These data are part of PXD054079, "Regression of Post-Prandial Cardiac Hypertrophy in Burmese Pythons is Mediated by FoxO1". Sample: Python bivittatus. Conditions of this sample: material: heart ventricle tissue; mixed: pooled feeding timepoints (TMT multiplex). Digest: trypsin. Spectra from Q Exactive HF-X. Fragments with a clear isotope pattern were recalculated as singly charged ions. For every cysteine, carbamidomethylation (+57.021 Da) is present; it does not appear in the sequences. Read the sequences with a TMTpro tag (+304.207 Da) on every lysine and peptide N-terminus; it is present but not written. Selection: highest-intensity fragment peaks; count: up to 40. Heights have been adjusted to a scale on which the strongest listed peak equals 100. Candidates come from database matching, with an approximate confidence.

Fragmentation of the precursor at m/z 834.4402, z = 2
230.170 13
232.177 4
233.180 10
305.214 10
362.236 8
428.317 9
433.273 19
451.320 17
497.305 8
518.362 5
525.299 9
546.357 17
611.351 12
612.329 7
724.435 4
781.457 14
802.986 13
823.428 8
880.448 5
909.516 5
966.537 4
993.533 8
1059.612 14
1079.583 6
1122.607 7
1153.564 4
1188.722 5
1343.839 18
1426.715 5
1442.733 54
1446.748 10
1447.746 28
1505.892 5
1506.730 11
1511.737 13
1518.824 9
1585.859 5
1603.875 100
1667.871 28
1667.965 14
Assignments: 451.320 (y1 +K); 611.351 (y2 +C); 724.435 (y3 +L); 781.457 (y4 +G); 909.516 (y5 +Q); 362.236 (b1 +G); 525.299 (b2 +Y); 612.329 (b3 +S); 1079.583 (y7-64); 823.428 (b5-64); 880.448 (b6-64); 993.533 (b7-64); 1153.564 (b8-64); 497.305 (a2); 1667.871 (p); 305.214 (tag ion)
Suggested sequence: GYSM(+15.99)QGLCK
Match probability: 0.99
Mods: oxidation on M4
Formula: C59[13C]14H120N14[15N]4O21S2
Calculated monoisotopic mass: 1666.8668 Da
Error: -0.6 ppm
Share of listed intensity explained: 28%
Bond coverage: 8 of 8
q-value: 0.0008
Protein: Solute carrier family 25 member 3 (SLC25A3, A0A9F2NG84)
Protein positions: 129-137
Specificity: one end was not made by the enzyme
Order not shown by the fragments: none